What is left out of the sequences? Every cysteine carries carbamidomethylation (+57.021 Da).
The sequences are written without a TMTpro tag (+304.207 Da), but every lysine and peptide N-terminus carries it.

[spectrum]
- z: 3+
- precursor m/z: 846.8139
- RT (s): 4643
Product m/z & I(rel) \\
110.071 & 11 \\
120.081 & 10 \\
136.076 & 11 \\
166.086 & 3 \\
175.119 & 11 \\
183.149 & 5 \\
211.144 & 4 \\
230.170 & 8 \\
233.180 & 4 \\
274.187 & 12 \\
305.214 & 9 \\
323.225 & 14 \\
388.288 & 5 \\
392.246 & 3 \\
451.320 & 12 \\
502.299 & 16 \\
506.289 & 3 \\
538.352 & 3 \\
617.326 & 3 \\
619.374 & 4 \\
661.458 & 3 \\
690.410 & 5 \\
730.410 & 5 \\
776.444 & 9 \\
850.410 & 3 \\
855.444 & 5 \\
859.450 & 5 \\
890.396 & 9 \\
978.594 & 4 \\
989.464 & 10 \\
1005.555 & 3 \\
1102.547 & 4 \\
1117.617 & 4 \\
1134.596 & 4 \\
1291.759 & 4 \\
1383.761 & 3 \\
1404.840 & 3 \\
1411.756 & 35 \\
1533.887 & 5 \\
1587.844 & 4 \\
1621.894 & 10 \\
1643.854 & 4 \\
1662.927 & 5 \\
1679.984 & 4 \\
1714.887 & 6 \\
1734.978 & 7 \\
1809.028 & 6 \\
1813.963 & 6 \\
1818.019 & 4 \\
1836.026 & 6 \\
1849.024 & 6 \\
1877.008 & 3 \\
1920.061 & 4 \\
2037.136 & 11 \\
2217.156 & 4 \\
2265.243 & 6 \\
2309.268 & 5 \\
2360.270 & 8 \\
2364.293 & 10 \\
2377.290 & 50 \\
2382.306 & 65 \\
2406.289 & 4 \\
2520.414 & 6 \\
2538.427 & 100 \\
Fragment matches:
175.119	y(1) +R
274.187	y(2) +V
502.299	y(4) +VE
617.326	y(5) +D
730.410	y(6) +I
859.450	y(7) +E
1291.759	y(8) +K
1404.840	y(9) +L
1533.887	y(10) +E
1662.927	y(11) +E
1849.024	y(13) +SV
1920.061	y(14) +A
392.246	b(1) +S
506.289	b(2) +N
619.374	b(3) +L
690.410	b(4) +A
1005.555	b(7) +SVE
1134.596	b(8) +E
1679.984	b(10) +LK
1809.028	b(11) +E
2037.136	b(13) +ID
2265.243	b(15) +VE
2538.427	prec
305.214	whole tag
Sequences that fit:
* SNLASVEELKEIDVEVR, 99%
Mods: only the fixed ones; Formula: C98[13C]14H190N24[15N]4O37; Error: +0.0 ppm; Explained intensity: 38%; Bond coverage: 14 of 16; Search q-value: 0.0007; Neutral mass: 2537.420 Da; Termini: one end was not made by the enzyme; Order not fixed by the main ion series: S5-V6, V14-E15

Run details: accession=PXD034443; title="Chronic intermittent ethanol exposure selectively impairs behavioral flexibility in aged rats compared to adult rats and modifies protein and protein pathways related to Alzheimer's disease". organism=Rattus norvegicus. Experimental condition: material: hippocampus; time: young adult (8 weeks old at start); tmt mix: ethanol gavage and water gavage rats; fraction: 20. The digest was prepared with trypsin. The instrument used was Q Exactive HF.